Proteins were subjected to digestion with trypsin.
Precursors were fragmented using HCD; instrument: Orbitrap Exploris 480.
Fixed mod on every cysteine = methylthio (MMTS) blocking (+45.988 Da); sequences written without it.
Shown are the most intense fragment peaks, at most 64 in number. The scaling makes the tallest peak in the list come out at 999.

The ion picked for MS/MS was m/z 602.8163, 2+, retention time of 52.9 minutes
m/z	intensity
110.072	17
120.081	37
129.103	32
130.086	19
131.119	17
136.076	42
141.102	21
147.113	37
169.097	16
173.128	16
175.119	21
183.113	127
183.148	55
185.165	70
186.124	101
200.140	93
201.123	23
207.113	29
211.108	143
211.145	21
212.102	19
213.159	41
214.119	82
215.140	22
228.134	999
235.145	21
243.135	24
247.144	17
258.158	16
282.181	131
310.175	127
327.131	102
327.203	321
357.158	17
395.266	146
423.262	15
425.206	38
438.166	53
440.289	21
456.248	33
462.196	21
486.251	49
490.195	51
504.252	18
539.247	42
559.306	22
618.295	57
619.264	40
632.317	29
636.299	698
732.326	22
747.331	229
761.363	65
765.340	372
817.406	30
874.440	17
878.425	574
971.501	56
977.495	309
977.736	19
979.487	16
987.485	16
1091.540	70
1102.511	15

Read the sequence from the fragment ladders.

Charge 2+ and m/z 602.8163 put the neutral mass of the precursor at 1203.618 Da.

In the y series, reading runs from the C-terminus and begins at water plus a proton (19.018):
y1 147.113: +128.095 = K
y2 310.175: +163.062 = Y
y3 425.206: +115.031 = D
y4 539.247: +114.041 = N
y5 636.299: +97.052 = P
y6 765.340: +129.041 = E
y7 878.425: +113.085 = L/I
y8 977.495: +99.070 = V
y9 1091.540: +114.045 = N
Difference between MH+ and the last y ion: 113.09 = L/I

b series from the N-terminal end, starting value H+ (1.007):
b2 228.134: +227.127 = maybe A + R, or L/I + N, or Q + V; order not shown
b3 327.203: +99.069 = V
b4 440.289: +113.086 = L/I

The match is the peptide LNVIEPNDYK. Its calculated mass is 1203.614 Da. Caveat: nothing in these steps tells L from I.

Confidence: firm
Interpreted peaks: 147.113 -> y(1), 310.175 -> y(2), 425.206 -> y(3), 539.247 -> y(4), 636.299 -> y(5), 765.340 -> y(6), 878.425 -> y(7), 977.495 -> y(8), 1091.540 -> y(9), 228.134 -> b(2), 327.203 -> b(3), 440.289 -> b(4), 129.103 -> y(1)-H2O, 130.086 -> y(1)-NH3, 618.295 -> y(5)-H2O, 747.331 -> y(6)-H2O, 211.108 -> b(2)-NH3, 423.262 -> b(4)-NH3, 200.140 -> a(2), 185.165 -> VI-CO internal, 186.124 -> NV-CO internal, 212.102 -> PN internal, 213.159 -> VI internal, 214.119 -> NV internal, 215.140 -> IE-CO internal, 243.135 -> IE internal, 327.131 -> PND internal, 456.248 -> NVIE internal, 490.195 -> PNDY internal, 136.076 -> imm Y